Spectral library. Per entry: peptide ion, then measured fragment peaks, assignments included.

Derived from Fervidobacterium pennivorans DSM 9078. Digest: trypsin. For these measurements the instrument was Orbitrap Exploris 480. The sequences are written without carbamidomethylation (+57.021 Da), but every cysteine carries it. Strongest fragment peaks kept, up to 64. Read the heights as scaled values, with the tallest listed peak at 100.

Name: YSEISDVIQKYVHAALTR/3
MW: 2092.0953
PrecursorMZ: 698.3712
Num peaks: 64
120.081 14
129.102 25
136.076 69 imm. Y
159.092 12
175.119 15 y1
185.092 16
213.086 11
215.139 11
217.081 7
223.107 16 a2
226.119 18
226.552 31
233.092 14 b2-H2O
242.150 6
243.134 7
251.098 10 b2
276.134 6
302.134 9 internal SDV
323.135 9
341.145 35
362.134 21 b3-H2O
373.187 6
380.144 10 b3
460.216 9
488.213 32
498.339 100
531.329 8 y5
559.284 6
562.319 9
585.324 8 y10-NH3²⁺
587.281 21
613.368 16
650.377 9 y11²⁺
661.389 18
668.382 16 y6
670.395 8
686.342 7
712.435 32
743.438 7
757.431 9 y13²⁺
767.455 14 y7
792.430 6 y14-NH3²⁺
800.942 27 y14²⁺
811.503 80
847.490 18
857.485 13 y15²⁺
892.481 15
909.430 16
910.574 81
922.001 10 y16²⁺
930.515 28 y8
958.511 7
965.522 16 y17²⁺
975.546 11
986.538 7
1022.514 11
1057.638 62
1058.616 25 y9
1059.604 8
1121.581 8
1168.669 8 y10-H2O
1185.699 11
1186.671 20 y10
1299.752 8 y11
Reliability: very high

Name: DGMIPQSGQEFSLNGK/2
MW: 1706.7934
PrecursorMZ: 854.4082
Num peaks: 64
120.081 11 imm. F
129.103 8 y1-H2O
136.076 8
173.057 6 b2
175.120 10
198.124 7 internal PQ-CO
204.135 10 y2
223.156 5
226.120 24 internal PQ
226.553 32
244.165 9
251.151 7
259.075 16
262.119 11
265.119 6
274.188 13
276.103 14 a3
293.114 9
304.097 94 b3
313.153 9 internal PQS
318.178 12 y3
333.156 5
362.135 9
380.145 8
389.184 5 a4
416.193 6
417.180 8 b4
431.262 6 y4
500.283 15 y5-H2O
518.294 11 y5
588.279 10
614.809 18
616.264 9
627.276 7 internal PQSGQE
628.802 5
637.315 6 y12-H2O²⁺
637.807 12 y12-NH3²⁺
646.320 48 y12²⁺
665.364 13 y6
686.369 14
702.860 4 y13²⁺
708.366 5
729.358 9
774.341 8
794.403 9 y7
801.415 5
849.428 15
858.401 5
914.502 11
915.487 6
978.471 31
979.480 34 y9
1013.567 8
1049.493 6 y10-NH3
1066.519 44 y10
1088.514 5
1091.554 32
1126.642 6
1177.559 7 y11-NH3
1194.579 8 y11
1228.614 21
1273.652 11
1274.614 20 y12-NH3
1291.632 100 y12
Reliability: high

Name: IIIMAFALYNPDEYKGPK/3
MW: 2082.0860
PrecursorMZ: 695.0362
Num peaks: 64
120.081 22 imm. F
129.102 13 y1-H2O
136.076 38 imm. Y
141.102 14
169.133 11
175.119 4
183.149 15
191.118 8 internal AF-CO
199.180 100 a2
203.083 8 internal MA
217.137 21 internal IM-CO
219.113 18 internal AF
226.533 12
226.564 31
227.175 68 b2
245.132 23 internal IM
249.159 4
272.174 14
278.114 6 internal YN
290.150 22 internal AFA
300.171 6
301.185 11 y3
316.169 17 internal IMA
332.197 8 internal FAL
340.258 10 b3
342.130 5 internal PDE
350.153 12 internal MAF
358.215 6 internal IIM
375.239 5
403.236 10 internal AFAL
421.190 13 internal MAFA
429.273 6
467.234 7 y8²⁺
471.305 7 b4
506.280 5
534.271 10
576.316 4
592.341 6 y5
633.288 6 internal PDEYK
647.363 9
662.327 5 y11²⁺
721.388 9 y6
746.398 5
771.390 5 y13²⁺
796.499 4
797.518 7
836.412 7 y7
925.559 7
933.468 73 y8
1007.524 4
1030.488 10 y9-NH3
1047.510 39 y9
1087.618 8
1088.625 19
1094.569 5
1181.585 14
1193.558 4 y10-NH3
1210.574 46 y10
1323.665 18 y11
1324.646 12
1394.703 15 y12
1541.769 4 y13
1612.813 4 y14
1613.803 6 y14 13C
Reliability: very high

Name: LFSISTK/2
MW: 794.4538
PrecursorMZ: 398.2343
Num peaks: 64
120.081 100 imm. F
129.102 22 y1-H2O
130.086 11 y1-NH3
136.075 25
141.066 4
147.113 19 y1
148.118 3 y1 13C
156.077 9
157.133 3
158.093 4
171.075 3
173.128 11 internal SI-CO
175.119 17
186.088 5
201.123 10 internal SI
210.951 3
212.138 3
214.119 3
221.128 4
226.553 29
228.652 3
233.096 3
233.135 3
233.165 60 a2
235.108 7 internal FS
243.133 2
248.160 19 y2
261.161 9 b2
263.101 4
264.171 3
270.145 4 internal SIS-H2O
271.178 3
272.174 3
282.145 4
288.157 3 internal SIS
288.204 7
299.174 3
317.181 4 y3-H2O
329.230 3
330.182 6 b3-H2O
335.192 48 y3
359.241 5
362.178 5
371.192 5
380.193 7
416.295 6
448.276 8 y4
456.258 5
463.222 3
473.286 14
484.246 3
491.224 12
500.260 3
509.237 8
511.287 3
517.301 5 y5-H2O
531.328 4
535.308 72 y5
604.307 6
622.331 4
664.371 9 y6-H2O
678.396 5
682.375 35 y6
698.381 3
Reliability: very high